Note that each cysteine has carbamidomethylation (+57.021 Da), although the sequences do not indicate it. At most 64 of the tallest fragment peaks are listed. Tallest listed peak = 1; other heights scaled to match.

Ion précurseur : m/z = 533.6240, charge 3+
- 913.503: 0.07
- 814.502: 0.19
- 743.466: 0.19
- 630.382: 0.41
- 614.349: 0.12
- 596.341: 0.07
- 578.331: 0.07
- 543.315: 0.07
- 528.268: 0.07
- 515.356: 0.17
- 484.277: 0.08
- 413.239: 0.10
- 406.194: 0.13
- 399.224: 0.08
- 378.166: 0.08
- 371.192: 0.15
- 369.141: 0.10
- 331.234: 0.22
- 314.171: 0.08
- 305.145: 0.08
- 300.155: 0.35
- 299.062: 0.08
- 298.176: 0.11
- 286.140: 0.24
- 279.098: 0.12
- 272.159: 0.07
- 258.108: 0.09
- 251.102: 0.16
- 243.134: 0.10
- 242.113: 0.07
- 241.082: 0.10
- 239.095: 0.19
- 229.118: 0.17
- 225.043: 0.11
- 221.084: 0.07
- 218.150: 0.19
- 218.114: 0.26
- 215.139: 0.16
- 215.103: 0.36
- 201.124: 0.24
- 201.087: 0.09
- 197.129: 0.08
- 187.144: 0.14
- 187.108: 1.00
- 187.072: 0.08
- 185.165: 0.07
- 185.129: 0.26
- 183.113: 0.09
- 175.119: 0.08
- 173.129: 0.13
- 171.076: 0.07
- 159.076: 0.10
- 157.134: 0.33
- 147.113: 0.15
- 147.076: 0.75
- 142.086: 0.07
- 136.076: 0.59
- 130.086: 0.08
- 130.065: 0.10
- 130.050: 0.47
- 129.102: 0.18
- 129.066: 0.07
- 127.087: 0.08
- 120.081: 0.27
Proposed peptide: N(deam)VALEEQAIDAILAK
Estimated confidence: secure
Other contenders: n/a
Mods: deamidation on N1; Chemical formula: C70H119N17O25; Theoretical neutral mass: 1597.8563 Da; Error: -3.8 ppm; Backbone bonds with an ion: 11 of 14; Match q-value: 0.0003; Source protein: Trigger factor (tig, B6EHK2); Location: 399-413; Organism: Aliivibrio salmonicida; Neutral mass: 1597.850 Da
Assignments:
187.108 a2
630.382 y6
215.103 b2
300.155 internal-AID
286.140 b3
201.124 y2-NH3
331.234 y3
743.466 y7
814.502 y8
218.150 y2
129.102 y1-H2O
515.356 y5
147.113 y1
371.192 internal-AIDA
413.239 internal-VALE
314.171 internal-ALE
130.086 y1-NH3
399.224 b4
528.268 b5

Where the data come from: The biological source of the sample is Aliivibrio salmonicida LFI1238. Proteins were subjected to digestion with trypsin. Mass spectrometer: Q Exactive. Fragmentation method: HCD.